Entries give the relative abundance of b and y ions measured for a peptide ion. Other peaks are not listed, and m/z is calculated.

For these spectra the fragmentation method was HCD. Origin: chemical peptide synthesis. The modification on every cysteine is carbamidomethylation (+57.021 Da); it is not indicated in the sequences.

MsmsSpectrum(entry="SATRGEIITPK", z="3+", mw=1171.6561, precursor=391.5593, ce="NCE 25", mz=[147.1128,159.0764,173.1103,208.6162,229.6523,237.1270,244.1656,260.1241,286.1943,301.6483,345.2133,358.1903,416.2252,457.2769,458.2973,465.2562,473.2467,507.8008,543.3193,571.3813,602.2892,700.4240,715.3734,757.4454,828.4574,929.5051], height=[0.04,0.14,0.01,0.01,0.02,0.01,0.34,0.01,0.01,0.02,0.14,0.01,0.02,0.03,0.09,0.01,0.01,1.00,0.34,0.04,0.16,0.01,0.09,0.01,0.01,0.01], annotation=["y1","b2","y3++","b4++","y4++","b5++","y2","b3","y5++","b6++","y3","b7++","b4","y8++","y4","b9++","b5","y9++","y10++","y5","b6","y6","b7","y7","b8","b9"])

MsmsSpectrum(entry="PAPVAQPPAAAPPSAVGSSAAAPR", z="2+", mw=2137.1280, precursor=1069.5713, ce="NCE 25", mz=[169.0972,266.1499,272.1717,343.2088,365.2183,414.2459,436.2554,485.2831,564.3140,572.3151,584.3094,661.3668,716.3686,739.3915,787.9179,815.4370,829.4567,851.9472,886.4741,887.4658,900.4938,971.5309,985.5264,1021.0449,1068.5836,1070.5588,1167.6117,1238.6488,1309.6859,1380.7230,1422.7739,1477.7758,1574.8285,1702.8871,1724.8966,1773.9242,1866.9708], height=[0.02,0.03,0.05,0.02,0.10,0.01,0.16,0.01,0.80,0.01,0.03,0.09,0.03,0.01,0.82,0.01,0.03,0.04,0.01,0.01,0.09,0.18,0.33,0.01,0.01,0.05,0.37,0.13,0.05,0.02,0.01,0.14,1.00,0.07,0.01,0.03,0.01], annotation=["b2","b3","y2","y3","b4","y4","b5","y5","b6","y6","y13++","b7","y8","y17++","y18++","y9","b9","y19++","y10","y20++","b10","b11","y22++","y23++","b12","y12","y13","y14","y15","y16","b16","y17","y18","y19","b20","y20","b22"])

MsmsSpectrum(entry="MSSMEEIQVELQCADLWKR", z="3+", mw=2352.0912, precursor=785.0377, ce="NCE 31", mz=[175.1190,219.0798,303.2139,306.1118,489.2932,566.1949,595.3110,602.3773,659.8323,709.3665,717.4042,773.3958,788.4413,829.9378,894.4591,948.4720,958.9803,1024.5006,1035.4485,1068.0166,1076.5305,1111.5326,1189.6146,1318.6572,1417.7256,1545.7842,1658.8683], height=[0.83,1.00,0.40,0.46,0.22,0.09,0.22,0.65,0.19,0.30,0.20,0.75,0.34,0.64,0.65,0.94,0.72,0.31,0.11,0.36,0.72,0.69,0.54,0.94,0.54,0.37,0.10], annotation=["y1","b2","y2","b3","y3","b5","y9++","y4","y10++","y11++","y5","y12++","y6","y13++","y14++","y7","y15++","y16++","b9","y17++","y8","y18++","y9","y10","y11","y12","y13"])

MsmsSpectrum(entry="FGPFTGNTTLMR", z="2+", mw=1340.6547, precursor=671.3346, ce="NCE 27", mz=[175.1190,205.0972,302.1499,306.1594,419.2435,449.2183,520.2912,520.7633,550.2660,569.2897,597.8004,607.2875,621.3389,721.3304,735.3818,792.4033,822.3781,893.4509,1036.5098,1040.5193,1137.5721,1194.5936], height=[0.04,0.03,0.09,0.04,0.03,0.02,0.04,0.02,0.04,1.00,0.21,0.01,0.05,0.01,0.07,0.42,0.01,0.44,0.01,0.15,0.05,0.03], annotation=["y1","b2","b3","y2","y3","b4","y4","y9++","b5","y10++","y11++","b6","y5","b7","y6","y7","b8","y8","b10","y9","y10","y11"])